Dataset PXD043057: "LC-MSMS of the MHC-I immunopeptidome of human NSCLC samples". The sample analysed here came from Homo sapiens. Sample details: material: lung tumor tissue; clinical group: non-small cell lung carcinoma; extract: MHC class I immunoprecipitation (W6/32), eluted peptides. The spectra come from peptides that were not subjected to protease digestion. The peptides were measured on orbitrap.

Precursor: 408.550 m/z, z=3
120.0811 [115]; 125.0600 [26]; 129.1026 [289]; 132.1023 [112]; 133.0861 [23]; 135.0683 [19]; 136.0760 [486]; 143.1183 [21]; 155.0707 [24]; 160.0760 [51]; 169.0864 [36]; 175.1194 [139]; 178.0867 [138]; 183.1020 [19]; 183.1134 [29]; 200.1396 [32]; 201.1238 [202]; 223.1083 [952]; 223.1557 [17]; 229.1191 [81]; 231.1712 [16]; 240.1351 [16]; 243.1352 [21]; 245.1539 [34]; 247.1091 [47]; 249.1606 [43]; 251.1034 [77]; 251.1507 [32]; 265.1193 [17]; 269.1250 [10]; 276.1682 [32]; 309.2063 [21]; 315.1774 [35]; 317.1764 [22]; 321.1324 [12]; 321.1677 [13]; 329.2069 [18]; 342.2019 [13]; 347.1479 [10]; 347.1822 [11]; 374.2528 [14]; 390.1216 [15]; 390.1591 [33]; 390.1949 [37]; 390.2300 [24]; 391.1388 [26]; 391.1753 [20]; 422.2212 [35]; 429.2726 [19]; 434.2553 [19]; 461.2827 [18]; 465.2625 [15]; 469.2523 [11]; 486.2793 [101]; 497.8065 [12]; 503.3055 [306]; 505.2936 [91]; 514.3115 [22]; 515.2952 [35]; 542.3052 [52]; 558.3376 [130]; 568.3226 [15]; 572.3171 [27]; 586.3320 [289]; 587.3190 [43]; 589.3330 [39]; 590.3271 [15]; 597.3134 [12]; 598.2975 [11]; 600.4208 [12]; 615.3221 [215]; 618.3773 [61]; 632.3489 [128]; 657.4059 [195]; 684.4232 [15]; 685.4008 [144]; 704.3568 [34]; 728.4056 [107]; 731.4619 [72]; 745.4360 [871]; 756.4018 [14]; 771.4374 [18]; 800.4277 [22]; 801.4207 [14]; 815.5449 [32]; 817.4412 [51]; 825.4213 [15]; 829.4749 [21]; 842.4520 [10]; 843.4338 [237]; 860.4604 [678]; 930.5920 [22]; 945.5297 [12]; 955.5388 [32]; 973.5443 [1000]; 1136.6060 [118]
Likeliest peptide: SYIDIEARTR
ID confidence: very high, 99%
Molecular formula: C52H86N16O18
Monoisotopic mass: 1222.6306 Da
Intensity explained: 65%
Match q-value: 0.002
Protein match: DIS3-like exonuclease 1 (DIS3L, Q8TF46)
Location: 516-525
Taxon: Homo sapiens
Annotation: Imm-Y = 136.0760 | y1+ = 175.1194 | internal-ID-CO = 201.1238 | a2+ = 223.1083 | internal-ID = 229.1191 | internal-IE = 243.1352 | b2+ = 251.1034 | y2+ = 276.1682 | internal-IDI = 342.2019 | y7-NH3++ = 422.2212 | y4-NH3+ = 486.2793 | y4+ = 503.3055 | y5-NH3+ = 615.3221 | y5+ = 632.3489 | y6-NH3+ = 728.4056 | y6+ = 745.4360 | y7-H2O+ = 842.4520 | y7-NH3+ = 843.4338 | y7+ = 860.4604 | y8-H2O+ = 955.5388 | y8+ = 973.5443 | y9+ = 1136.6060